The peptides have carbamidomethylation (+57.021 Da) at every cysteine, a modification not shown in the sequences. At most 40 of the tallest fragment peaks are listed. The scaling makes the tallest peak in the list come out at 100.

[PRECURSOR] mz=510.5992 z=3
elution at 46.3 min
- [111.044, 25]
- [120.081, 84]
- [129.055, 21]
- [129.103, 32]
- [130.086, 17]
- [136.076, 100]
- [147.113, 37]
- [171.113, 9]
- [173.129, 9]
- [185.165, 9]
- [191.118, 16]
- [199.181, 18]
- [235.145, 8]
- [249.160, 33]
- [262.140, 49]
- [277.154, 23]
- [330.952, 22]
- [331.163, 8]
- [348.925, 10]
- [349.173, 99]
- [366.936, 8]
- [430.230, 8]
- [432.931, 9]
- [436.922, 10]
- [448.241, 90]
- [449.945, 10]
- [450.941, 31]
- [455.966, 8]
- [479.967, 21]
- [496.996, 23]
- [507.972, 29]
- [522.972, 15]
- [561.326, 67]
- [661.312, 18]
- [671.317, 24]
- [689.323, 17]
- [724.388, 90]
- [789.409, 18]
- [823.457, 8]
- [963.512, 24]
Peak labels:
m/z 136.08: imm Y
m/z 349.17: y3
m/z 724.39: y6
m/z 448.24: y4
m/z 120.08: imm F
m/z 561.33: y5
m/z 262.14: y2
m/z 147.11: y1
m/z 249.16: internal YL-CO
m/z 129.10: y1-H2O
m/z 963.51: y9-H2O
m/z 277.15: internal YL
m/z 689.32: b8-H2O
m/z 130.09: y1-NH3
m/z 171.11: b2
m/z 430.23: y4-H2O
m/z 823.46: y7
m/z 331.16: y3-H2O
Proposed peptides:
#1 LGSGSFGTVYLVSDK (prob. 0.99)
PTMs: none
Error: -1.0 ppm
Protein match: Serine/threonine-protein kinase Nek11 (NEK11, Q8NG66)
Location: 35-49
Organism: Homo sapiens

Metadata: Species sampled: Homo sapiens. The digesting enzyme was trypsin. For these spectra the fragmentation method was HCD.